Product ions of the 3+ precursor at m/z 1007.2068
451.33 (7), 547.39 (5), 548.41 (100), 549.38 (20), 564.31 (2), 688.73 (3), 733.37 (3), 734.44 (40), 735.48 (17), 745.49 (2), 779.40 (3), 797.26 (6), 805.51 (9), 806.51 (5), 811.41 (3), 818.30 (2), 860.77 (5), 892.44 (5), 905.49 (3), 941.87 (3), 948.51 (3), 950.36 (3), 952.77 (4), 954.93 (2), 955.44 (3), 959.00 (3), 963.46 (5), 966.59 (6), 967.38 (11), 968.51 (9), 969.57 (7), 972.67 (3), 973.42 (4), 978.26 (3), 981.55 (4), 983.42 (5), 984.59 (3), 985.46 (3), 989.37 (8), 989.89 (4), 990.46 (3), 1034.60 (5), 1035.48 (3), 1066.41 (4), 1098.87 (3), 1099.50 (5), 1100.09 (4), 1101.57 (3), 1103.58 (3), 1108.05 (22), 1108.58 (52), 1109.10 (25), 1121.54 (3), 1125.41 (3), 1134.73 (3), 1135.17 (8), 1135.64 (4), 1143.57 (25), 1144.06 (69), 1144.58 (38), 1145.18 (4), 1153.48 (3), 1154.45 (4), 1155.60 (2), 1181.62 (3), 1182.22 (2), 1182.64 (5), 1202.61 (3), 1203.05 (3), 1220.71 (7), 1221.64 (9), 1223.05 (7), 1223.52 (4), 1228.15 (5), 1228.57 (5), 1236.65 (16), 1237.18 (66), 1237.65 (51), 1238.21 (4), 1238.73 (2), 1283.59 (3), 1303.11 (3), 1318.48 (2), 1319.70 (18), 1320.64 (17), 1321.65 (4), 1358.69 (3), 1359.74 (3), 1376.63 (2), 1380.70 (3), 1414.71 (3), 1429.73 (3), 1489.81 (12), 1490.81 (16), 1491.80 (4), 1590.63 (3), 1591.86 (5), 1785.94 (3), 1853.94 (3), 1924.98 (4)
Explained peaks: y1 451.33; y2 548.41; y3 734.44; y4 805.51; y5 968.51; y9 1429.73; b6 963.46; b7 1034.60; b8 1121.54; b9 1220.71; b10 1319.70; b11 1376.63; b12 1489.81; b12++ 745.49; b18++ 1108.05; b19++ 1144.06; b20++ 1236.65; b8-H2O 1103.58; b9-H2O 1202.61; b11-H2O 1358.69; y2 iso1 549.38; y3 iso1 735.48; y4 iso1 806.51; b7 iso1 1035.48; b10 iso1 1320.64
Peptide: [+304.2071]-PLFEDGASVVGLTFDAQYAWPK[+304.2071]
Confidence: 99%
Elemental formula: C130[13C]14H213N27[15N]4O39
Monoisotopic mass: 3018.5988 Da
Error: -0.1 ppm
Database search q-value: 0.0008
Source protein: Enoyl-[acyl-carrier-protein] reductase [NADH] (KY5_1719c, A0A291Q5H1)
Protein positions: 130-151
Taxon: Streptomyces formicae
Stretches of unproven order: P1-G6, F14-Q17

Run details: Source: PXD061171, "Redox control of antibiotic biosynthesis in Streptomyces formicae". Sample from Streptomyces formicae. The sample: material: whole-cell biomass; medium: SFM agar; time: 5 days growth. Digestion of the proteins employed trypsin. These are CID spectra acquired on Orbitrap Eclipse. Low-resolution MS/MS; allow 0.5 m/z on fragment masses.